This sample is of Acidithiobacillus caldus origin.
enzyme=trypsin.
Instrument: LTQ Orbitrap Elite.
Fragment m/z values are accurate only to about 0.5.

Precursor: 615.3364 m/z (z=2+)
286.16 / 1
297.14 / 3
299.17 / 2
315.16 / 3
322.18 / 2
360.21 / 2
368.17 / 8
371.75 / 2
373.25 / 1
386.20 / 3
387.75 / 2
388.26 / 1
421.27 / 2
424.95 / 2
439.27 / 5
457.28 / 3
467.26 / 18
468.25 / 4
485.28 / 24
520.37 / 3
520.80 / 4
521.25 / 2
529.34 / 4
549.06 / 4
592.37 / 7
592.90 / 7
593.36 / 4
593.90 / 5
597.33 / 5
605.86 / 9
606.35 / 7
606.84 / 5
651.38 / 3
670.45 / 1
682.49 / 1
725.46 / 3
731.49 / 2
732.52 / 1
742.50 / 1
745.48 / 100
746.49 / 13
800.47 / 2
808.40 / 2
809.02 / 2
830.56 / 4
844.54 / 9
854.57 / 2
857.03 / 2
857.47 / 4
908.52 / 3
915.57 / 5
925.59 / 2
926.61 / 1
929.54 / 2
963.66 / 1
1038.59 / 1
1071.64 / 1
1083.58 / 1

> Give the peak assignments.
322.18: y2 +FR
421.27: y3 +V
520.37: y4 +V
745.48: y6 +PQ
844.54: y7 +V
915.57: y8 +A
315.16: b3 +EGQ
386.20: b4 +A
485.28: b5 +V
908.52: b9
297.14: b3-H2O
368.17: b4-H2O
467.26: b5-H2O
457.28: a5
605.86: prec-H2O^2+
746.49: y6 M+1

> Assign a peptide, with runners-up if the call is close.
EGQAVPQVVFR
Est. probability: 99%